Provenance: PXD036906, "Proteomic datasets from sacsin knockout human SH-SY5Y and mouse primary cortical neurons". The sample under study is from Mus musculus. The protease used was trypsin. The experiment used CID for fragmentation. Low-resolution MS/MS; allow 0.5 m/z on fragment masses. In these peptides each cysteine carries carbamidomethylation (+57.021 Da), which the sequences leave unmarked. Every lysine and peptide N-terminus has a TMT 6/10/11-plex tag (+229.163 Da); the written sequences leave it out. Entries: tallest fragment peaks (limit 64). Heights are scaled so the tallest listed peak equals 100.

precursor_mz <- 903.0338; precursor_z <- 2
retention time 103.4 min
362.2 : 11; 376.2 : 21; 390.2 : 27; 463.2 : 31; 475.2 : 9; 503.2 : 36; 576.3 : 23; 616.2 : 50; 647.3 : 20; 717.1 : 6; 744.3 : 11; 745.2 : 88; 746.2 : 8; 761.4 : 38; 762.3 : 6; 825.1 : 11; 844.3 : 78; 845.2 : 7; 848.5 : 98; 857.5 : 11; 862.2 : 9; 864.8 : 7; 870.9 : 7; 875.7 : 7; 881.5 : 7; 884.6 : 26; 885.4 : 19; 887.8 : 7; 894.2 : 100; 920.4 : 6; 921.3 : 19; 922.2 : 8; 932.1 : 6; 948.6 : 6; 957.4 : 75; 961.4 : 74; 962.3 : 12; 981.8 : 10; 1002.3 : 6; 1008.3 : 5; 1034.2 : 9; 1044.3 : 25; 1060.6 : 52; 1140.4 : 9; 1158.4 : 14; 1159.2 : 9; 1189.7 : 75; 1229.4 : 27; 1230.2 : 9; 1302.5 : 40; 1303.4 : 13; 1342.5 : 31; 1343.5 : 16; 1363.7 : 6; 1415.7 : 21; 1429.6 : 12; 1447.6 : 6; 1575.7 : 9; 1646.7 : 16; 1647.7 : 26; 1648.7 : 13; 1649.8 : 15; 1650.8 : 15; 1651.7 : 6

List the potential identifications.
CIIEVLSNALSK
Estimated confidence: 99%
Other possibilities: none in contention

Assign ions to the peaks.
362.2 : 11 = a1; 376.2 : 21 = y1; 390.2 : 27 = b1; 463.2 : 31 = y2; 475.2 : 9 = a2; 503.2 : 36 = b2; 576.3 : 23 = y3; 616.2 : 50 = b3; 647.3 : 20 = y4; 717.1 : 6 = a4; 744.3 : 11 = y5-NH3; 745.2 : 88 = b4; 746.2 : 8 = b4 isotope; 761.4 : 38 = y5; 762.3 : 6 = y5 isotope; 825.1 : 11 = ?; 844.3 : 78 = b5; 845.2 : 7 = b5 isotope; 848.5 : 98 = y6; 857.5 : 11 = ?; 862.2 : 9 = ?; 864.8 : 7 = ?; 870.9 : 7 = ?; 875.7 : 7 = ?; 881.5 : 7 = ?; 884.6 : 26 = ?; 885.4 : 19 = ?; 887.8 : 7 = ?; 894.2 : 100 = parent-H2O²⁺; 920.4 : 6 = ?; 921.3 : 19 = ?; 922.2 : 8 = ?; 932.1 : 6 = ?; 948.6 : 6 = ?; 957.4 : 75 = b6; 961.4 : 74 = y7; 962.3 : 12 = y7 isotope; 981.8 : 10 = ?; 1002.3 : 6 = ?; 1008.3 : 5 = ?; 1034.2 : 9 = ?; 1044.3 : 25 = b7; 1060.6 : 52 = y8; 1140.4 : 9 = b8-H2O; 1158.4 : 14 = b8; 1159.2 : 9 = b8 isotope; 1189.7 : 75 = y9; 1229.4 : 27 = b9; 1230.2 : 9 = ?; 1302.5 : 40 = y10; 1303.4 : 13 = y10 isotope; 1342.5 : 31 = b10; 1343.5 : 16 = b10 isotope; 1363.7 : 6 = ?; 1415.7 : 21 = y11; 1429.6 : 12 = b11; 1447.6 : 6 = ?; 1575.7 : 9 = ?; 1646.7 : 16 = ?; 1647.7 : 26 = ?; 1648.7 : 13 = ?; 1649.8 : 15 = ?; 1650.8 : 15 = ?; 1651.7 : 6 = ?